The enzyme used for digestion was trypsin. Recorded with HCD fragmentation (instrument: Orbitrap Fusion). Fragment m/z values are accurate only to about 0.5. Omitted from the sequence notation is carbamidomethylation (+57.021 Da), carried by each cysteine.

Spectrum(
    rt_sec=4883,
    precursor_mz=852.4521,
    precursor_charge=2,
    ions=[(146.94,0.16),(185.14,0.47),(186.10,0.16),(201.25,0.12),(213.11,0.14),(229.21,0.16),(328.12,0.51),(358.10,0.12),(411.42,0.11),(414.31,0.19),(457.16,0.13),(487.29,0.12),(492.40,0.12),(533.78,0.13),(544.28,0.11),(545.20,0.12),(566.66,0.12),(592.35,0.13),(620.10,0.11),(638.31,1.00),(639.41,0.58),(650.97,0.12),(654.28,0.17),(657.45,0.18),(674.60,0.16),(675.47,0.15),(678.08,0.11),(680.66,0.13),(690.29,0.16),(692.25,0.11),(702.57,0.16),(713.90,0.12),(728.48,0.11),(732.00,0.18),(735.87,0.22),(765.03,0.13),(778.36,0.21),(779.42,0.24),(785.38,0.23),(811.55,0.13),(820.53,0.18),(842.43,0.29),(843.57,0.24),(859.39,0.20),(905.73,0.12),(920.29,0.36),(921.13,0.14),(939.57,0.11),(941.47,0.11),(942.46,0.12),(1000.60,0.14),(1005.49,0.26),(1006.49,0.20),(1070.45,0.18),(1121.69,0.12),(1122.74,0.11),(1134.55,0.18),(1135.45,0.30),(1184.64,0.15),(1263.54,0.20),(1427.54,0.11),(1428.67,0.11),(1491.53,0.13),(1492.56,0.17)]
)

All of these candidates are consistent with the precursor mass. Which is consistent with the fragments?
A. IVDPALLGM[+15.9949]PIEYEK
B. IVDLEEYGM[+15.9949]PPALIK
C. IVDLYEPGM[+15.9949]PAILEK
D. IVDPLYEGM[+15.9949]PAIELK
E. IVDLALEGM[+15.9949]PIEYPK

B, sequence IVDLEEYGM[+15.9949]PPALIK. Count the b and y ions that match: 7 for A, 10 for B, 6 for C, 4 for D and 6 for E.

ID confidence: 99%
Labelled peaks: 146.94 = y1 | 185.14 = a2 | 213.11 = b2 | 328.12 = b3 | 638.31 = y6 | 785.38 = y7 | 842.43 = y8 | 1005.49 = y9 | 1006.49 = y9 13C | 1134.55 = y10 | 1135.45 = a10 | 1263.54 = y11